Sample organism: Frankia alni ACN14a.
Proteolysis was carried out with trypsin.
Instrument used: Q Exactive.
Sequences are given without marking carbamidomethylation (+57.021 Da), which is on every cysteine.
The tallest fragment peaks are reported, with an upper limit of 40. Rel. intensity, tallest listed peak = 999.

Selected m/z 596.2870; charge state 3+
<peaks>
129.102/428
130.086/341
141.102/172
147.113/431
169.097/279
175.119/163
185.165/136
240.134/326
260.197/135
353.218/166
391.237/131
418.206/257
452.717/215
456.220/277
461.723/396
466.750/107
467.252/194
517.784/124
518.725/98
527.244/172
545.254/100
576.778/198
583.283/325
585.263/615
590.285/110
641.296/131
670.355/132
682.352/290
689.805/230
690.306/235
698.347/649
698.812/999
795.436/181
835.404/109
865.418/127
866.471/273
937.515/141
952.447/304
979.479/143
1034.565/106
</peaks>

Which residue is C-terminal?
Lysine, K.

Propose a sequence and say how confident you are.
RSPDELHSMVEDMIK
How sure: 99%

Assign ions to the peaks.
{"b12++": 698.81, "b6": 698.35, "b5": 585.26, "y1": 147.11, "y1-H2O": 129.10, "b8++": 461.72, "y1-NH3": 130.09, "y8": 952.45, "b4": 456.22, "b7++": 418.21, "b12-H2O++ isotope": 690.31, "b12-H2O++": 689.81, "b8-H2O++": 452.72, "b10++": 576.78, "b9++": 527.24, "y2": 260.20, "a6": 670.36, "y3": 391.24, "b11++": 641.30, "y7": 865.42, "precursor-H2O+++": 590.29, "b7": 835.40, "y9++": 545.25, "b9-NH3++": 518.73}
Apparently also in the isolation window: GVPAALVSSSFR [z=2] - y1 175.12, y5 583.28, y6 682.35, y7 795.44, y8 866.47, y9 937.52, y10 1034.57